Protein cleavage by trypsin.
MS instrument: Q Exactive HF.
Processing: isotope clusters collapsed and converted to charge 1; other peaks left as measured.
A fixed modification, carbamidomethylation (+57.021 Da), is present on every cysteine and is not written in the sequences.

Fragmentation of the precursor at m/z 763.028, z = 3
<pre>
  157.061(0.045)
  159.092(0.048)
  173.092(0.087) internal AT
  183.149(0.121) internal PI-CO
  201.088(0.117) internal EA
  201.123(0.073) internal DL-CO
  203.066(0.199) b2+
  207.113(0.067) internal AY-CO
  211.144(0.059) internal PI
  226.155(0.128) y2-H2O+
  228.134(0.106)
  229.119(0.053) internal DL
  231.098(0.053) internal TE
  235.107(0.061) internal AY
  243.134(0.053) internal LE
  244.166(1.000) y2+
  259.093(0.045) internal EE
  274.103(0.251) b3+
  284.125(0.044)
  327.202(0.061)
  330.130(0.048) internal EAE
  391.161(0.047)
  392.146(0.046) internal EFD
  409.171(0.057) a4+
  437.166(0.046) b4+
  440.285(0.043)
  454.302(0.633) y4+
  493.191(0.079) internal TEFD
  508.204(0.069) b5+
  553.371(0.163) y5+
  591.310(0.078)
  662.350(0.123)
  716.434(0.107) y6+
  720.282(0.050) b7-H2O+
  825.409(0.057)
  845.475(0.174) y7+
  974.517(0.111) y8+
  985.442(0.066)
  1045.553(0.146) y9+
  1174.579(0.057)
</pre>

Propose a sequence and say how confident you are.
SDAYATEFDLEAEEYVPIPK (prob. 99%)